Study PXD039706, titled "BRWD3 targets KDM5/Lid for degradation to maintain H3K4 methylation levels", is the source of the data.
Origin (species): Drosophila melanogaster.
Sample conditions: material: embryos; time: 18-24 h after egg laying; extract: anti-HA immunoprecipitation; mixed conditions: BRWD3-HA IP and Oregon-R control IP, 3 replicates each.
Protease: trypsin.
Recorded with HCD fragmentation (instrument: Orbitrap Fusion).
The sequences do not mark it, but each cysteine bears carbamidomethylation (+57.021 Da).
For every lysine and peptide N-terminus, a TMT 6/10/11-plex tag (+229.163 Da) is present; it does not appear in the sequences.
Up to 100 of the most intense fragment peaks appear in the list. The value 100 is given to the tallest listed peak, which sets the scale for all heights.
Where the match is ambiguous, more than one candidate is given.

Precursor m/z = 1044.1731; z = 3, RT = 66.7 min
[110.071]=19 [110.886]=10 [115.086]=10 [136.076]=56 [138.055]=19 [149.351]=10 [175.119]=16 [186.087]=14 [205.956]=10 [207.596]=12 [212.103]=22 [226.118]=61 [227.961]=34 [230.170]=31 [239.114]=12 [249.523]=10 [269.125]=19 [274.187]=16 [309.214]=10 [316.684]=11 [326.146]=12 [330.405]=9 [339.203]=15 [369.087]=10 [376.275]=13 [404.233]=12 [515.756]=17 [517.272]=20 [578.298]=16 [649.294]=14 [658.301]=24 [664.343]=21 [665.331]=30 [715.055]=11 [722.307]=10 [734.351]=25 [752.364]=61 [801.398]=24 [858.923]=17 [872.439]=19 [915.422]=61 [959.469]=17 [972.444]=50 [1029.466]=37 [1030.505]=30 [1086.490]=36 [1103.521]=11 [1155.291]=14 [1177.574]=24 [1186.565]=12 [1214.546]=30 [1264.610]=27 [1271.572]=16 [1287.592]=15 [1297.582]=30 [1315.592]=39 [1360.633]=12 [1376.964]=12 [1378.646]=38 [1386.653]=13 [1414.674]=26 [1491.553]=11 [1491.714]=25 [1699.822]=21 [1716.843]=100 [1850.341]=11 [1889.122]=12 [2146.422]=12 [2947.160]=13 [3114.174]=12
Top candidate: SSSSSSYGGGQTVPQLNSFASAHFNEVR
How sure: high
Calculated mass: 3129.4955 Da
Error: +0.6 ppm
Matched intensity: 70%
Backbone bonds with an ion: 22 of 27
Taxon: Drosophila melanogaster
Measured neutral mass: 3129.497 Da
Residues the ladder does not order: S1-S2, P14-L16, N25-E26
Annotation: imm. H (110.071), imm. Y (136.076), y1 (175.119), int GQ (186.087), int PQ (226.118), tag ion (230.170), y2 (274.187), int PQL (339.203), b2 (404.233), y9(2+) (515.756), y4 (517.272), b4 (578.298), y5 (664.343), b5 (665.331), b6-H2O (734.351), b6 (752.364), y6 (801.398), y15(2+) (858.923), y7 (872.439), b7 (915.422), y8 (959.469), b8 (972.444), b9 (1029.466), y9 (1030.505), b10 (1086.490), y10 (1177.574), b11 (1214.546), y11 (1264.610), a12 (1287.592), b12-H2O (1297.582), b12 (1315.592), y12-H2O (1360.633), y12 (1378.646), b13 (1414.674), y15-NH3 (1699.822), y15 (1716.843)